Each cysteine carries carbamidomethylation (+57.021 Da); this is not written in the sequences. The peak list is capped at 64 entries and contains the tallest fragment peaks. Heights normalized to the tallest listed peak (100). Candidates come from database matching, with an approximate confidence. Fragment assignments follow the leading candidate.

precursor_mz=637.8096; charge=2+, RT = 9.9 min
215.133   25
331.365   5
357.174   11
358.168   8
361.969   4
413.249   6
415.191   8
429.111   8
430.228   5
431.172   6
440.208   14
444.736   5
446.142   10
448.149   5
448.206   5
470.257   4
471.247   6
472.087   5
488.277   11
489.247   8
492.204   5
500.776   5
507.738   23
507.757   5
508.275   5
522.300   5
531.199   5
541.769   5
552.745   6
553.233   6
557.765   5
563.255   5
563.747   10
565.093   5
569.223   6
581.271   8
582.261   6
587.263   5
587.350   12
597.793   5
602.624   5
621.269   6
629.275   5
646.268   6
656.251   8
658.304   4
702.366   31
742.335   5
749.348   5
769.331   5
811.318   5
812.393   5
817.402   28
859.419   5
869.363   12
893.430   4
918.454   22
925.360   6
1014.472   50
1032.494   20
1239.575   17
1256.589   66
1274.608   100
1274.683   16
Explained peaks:
y5	488.277
y6	587.350
y7	702.366
y8	817.402
y9	918.454
y10	1032.494
y11 2+	581.271
b3	357.174
y5-NH3	471.247
y10-H2O	1014.472
y10-H2O 2+	507.738
b4-H2O	440.208
b7-H2O	769.331
Assignment: LENTDDVQAAAK
Certainty: confident, 99%
Molecular formula: C52H87N15O22
Error: -8.1 ppm
Matched intensity: 33%
Backbone bonds with an ion: 7 of 11
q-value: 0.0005
Precursor neutral mass: 1273.605 Da

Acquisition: Proteins were cut into peptides with trypsin.